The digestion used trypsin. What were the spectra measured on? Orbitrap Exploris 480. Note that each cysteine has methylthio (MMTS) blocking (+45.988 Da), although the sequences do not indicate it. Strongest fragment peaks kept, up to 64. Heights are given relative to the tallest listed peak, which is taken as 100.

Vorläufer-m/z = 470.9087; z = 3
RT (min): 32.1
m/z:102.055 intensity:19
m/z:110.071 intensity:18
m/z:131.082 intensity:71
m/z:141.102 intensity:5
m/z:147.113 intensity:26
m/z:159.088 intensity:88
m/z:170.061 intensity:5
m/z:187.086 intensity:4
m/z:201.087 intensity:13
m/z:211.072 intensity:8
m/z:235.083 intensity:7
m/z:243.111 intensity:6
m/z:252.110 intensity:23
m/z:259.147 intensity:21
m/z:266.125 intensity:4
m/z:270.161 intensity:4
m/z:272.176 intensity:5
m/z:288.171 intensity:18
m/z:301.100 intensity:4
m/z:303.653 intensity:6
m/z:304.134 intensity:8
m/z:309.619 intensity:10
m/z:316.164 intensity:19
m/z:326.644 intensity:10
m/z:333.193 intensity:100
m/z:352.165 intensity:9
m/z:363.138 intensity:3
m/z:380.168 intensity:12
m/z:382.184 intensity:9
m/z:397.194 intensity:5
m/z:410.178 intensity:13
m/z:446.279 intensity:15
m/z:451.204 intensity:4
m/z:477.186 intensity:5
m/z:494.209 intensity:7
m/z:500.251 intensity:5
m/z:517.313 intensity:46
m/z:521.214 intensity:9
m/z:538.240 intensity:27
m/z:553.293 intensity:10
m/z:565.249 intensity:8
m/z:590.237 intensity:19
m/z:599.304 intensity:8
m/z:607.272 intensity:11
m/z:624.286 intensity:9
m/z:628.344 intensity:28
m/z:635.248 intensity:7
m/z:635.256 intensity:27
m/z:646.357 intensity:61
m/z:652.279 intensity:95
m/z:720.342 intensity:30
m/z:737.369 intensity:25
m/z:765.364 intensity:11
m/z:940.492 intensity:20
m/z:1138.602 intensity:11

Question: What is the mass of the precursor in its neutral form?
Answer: Taking the proton mass 1.00728 off the m/z and then multiplying by 3 gives 1409.704 Da.

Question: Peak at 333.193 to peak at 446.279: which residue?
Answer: That is a gap of 113.086, so it matches leucine or isoleucine (L/I) (residue mass 113.084).

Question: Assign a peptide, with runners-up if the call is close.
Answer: SANHQNIEAIWK (0.99)

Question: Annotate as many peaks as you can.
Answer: immonium E = 102.06, immonium H = 110.07, a2 = 131.08, y1 = 147.11, internal EA = 201.09, internal QN = 243.11, internal NH = 252.11, internal HQ = 266.13, y2-NH3 = 316.16, b6(2+) = 326.64, y2 = 333.19, internal NHQ = 380.17, a4 = 382.18, b4 = 410.18, y3 = 446.28, internal ANHQ = 451.20, internal NHQN = 494.21, internal EAIW = 500.25, y4 = 517.31, b5-NH3 = 521.21, b5 = 538.24, a6 = 624.29, y5-H2O = 628.34, b6-NH3 = 635.26, y5 = 646.36, b6 = 652.28, a7 = 737.37, b7 = 765.36, y9 = 1138.60